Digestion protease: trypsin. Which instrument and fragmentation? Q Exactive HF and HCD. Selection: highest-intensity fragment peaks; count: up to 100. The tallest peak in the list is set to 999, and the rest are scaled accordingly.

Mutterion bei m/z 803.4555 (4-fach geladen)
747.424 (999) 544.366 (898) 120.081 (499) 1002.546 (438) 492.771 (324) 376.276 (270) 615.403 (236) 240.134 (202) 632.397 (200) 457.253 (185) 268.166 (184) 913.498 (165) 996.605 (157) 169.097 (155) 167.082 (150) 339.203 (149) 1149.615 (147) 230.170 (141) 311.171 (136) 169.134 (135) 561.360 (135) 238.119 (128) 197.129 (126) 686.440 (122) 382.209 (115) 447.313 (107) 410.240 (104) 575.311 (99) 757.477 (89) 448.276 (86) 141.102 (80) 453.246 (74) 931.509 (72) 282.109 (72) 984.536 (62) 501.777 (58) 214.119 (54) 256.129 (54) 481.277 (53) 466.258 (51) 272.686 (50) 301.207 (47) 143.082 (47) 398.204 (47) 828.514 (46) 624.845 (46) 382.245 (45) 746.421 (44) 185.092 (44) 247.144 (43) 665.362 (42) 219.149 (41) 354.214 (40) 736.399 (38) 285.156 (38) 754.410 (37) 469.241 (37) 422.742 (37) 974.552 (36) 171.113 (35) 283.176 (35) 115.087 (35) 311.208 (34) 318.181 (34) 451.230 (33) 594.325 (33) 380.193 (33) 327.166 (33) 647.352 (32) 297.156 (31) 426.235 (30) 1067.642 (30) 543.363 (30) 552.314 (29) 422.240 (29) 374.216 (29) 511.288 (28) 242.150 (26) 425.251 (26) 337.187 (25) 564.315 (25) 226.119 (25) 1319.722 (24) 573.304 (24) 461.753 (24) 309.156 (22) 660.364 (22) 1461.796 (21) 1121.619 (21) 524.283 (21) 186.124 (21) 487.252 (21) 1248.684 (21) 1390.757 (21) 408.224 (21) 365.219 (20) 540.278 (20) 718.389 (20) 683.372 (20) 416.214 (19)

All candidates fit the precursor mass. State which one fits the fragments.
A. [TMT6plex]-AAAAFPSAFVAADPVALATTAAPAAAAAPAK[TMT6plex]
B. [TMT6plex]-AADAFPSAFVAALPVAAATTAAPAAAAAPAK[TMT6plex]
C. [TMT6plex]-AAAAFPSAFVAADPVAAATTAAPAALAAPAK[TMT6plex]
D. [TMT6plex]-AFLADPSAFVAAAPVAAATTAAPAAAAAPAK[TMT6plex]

D ([TMT6plex]-AFLADPSAFVAAAPVAAATTAAPAAAAAPAK[TMT6plex]). Matched b and y ion counts: 11 for A, 12 for B, 7 for C and 22 for D.

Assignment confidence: 0.99
Assigned peaks: 115.09: int(AA-CO), 120.08: imm(F), 141.10: int(AP-CO), 143.08: int(AA), 167.08: int(PS-H2O), 169.10: int(AP), 169.13: int(PV-CO), 171.11: int(VA), 185.09: int(PS), 197.13: int(PV), 214.12: int(AAA), 219.15: int(FV-CO), 230.17: intact tag, 238.12: int(PSA-H2O), 240.13: int(AAP), 242.15: int(VAA), 247.14: int(FV), 256.13: int(PSA), 268.17: int(APV), 272.69: y(3)++, 285.16: int(AAAA), 301.21: b(1), 311.17: int(AAAP), 318.18: int(AFV), 339.20: int(AAPV), 376.28: y(1), 382.21: int(PAAAA), 410.24: int(PVAAA), 447.31: y(2), 448.28: b(2), 453.25: int(PAAAAA), 511.29: int(PVAAAT), 544.37: y(3), 561.36: b(3), 573.30: int(PSAFVA), 615.40: y(4), 632.40: b(4), 686.44: y(5), 747.42: b(5), 757.48: y(6), 828.51: y(7), 913.50: b(7)-H2O, 931.51: b(7), 974.55: a(8), 984.54: b(8)-H2O, 996.61: y(9), 1002.55: b(8), 1067.64: y(10), 1121.62: a(9), 1149.62: b(9), 1248.68: b(10), 1319.72: b(11), 1390.76: b(12), 1461.80: b(13)